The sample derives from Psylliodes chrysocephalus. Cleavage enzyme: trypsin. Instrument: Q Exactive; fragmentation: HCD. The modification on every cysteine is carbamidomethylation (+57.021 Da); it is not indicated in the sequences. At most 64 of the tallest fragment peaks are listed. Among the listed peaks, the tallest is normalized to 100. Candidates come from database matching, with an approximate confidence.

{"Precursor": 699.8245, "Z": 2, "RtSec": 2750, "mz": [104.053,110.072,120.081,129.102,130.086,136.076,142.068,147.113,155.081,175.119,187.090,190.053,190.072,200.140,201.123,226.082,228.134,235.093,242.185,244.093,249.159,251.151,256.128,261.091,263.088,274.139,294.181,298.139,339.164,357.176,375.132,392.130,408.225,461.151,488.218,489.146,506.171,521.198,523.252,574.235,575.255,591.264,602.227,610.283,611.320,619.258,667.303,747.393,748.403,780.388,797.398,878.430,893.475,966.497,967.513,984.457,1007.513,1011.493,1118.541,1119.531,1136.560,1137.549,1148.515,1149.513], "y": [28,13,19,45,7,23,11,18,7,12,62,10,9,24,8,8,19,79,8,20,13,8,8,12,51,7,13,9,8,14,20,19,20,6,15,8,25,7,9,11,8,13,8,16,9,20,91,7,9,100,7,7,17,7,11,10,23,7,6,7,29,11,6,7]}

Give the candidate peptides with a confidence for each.
MMENIIGSDNFK
Conf.: high, 99%

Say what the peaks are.
147.11 (y1) | 294.18 (y2) | 408.23 (y3) | 523.25 (y4) | 610.28 (y5) | 667.30 (y6) | 780.39 (y7) | 893.48 (y8) | 1007.51 (y9) | 1136.56 (y10) | 263.09 (b2) | 392.13 (b3) | 506.17 (b4) | 619.26 (b5) | 129.10 (y1-H2O) | 130.09 (y1-NH3) | 1118.54 (y10-H2O) | 1119.53 (y10-NH3) | 489.15 (b4-NH3) | 602.23 (b5-NH3) | 235.09 (a2) | 591.26 (a5) | 200.14 (internal-NI-CO) | 226.08 (internal-EN-H2O) | 228.13 (internal-NI) | 244.09 (internal-EN) | 261.09 (internal-ME) | 339.16 (internal-ENI-H2O) | 357.18 (internal-ENI) | 375.13 (internal-MEN) | 488.22 (internal-MENI) | 104.05 (imm M) | 120.08 (imm F)

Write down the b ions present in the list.
b2, b3, b4 and b5.